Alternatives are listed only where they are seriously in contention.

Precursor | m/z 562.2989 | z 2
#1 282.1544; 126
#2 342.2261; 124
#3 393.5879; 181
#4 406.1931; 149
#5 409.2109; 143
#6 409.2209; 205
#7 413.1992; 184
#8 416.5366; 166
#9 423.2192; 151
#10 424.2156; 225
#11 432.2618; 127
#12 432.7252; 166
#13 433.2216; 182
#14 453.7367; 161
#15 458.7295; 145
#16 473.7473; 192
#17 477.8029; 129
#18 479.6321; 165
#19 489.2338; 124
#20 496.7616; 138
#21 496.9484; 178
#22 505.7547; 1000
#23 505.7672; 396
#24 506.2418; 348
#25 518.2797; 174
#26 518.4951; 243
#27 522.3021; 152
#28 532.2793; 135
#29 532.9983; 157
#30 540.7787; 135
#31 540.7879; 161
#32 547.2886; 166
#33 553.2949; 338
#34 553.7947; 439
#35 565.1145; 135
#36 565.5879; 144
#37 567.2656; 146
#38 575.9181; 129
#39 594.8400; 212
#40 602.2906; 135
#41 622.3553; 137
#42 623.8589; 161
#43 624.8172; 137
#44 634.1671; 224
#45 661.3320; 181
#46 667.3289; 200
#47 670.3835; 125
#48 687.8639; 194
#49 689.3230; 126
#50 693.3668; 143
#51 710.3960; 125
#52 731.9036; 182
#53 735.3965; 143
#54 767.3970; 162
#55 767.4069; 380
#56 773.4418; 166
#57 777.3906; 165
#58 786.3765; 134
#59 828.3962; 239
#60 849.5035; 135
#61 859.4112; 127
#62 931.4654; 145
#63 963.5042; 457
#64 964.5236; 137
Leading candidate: (ac)-TGRGTSSRFL, high, 99%
Modified residues: acetylation on the N-terminus; Molecular formula: C47H78N16O16; Explained intensity: 24%; Backbone bonds with an ion: 5 of 9; Protein match: Large ribosomal subunit protein mL43 (Mrpl43, Q99N89); Protein positions: 2-11; Measured neutral mass: 1122.583 Da; Stretches of unproven order: T1-R3, T5-S6, F9-L10
Fragment assignments: {"522.3021": "y4", "710.3960": "y6", "767.4069": "y7", "602.2906": "b6", "689.3230": "b7", "423.2192": "b8++", "693.3668": "y6-NH3", "453.7367": "y8-NH3++", "963.5042": "y9-NH3", "828.3962": "b8-NH3", "661.3320": "a7", "553.2949": "prec-H2O++", "553.7947": "prec-H2O++ isotope"}

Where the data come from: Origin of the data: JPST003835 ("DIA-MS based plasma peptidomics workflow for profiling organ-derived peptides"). The biological material was derived from Mus musculus. Sample conditions: material: liver; extract: endogenous peptide extract. The workflow contained no protease digestion step. MS instrument: timsTOF HT.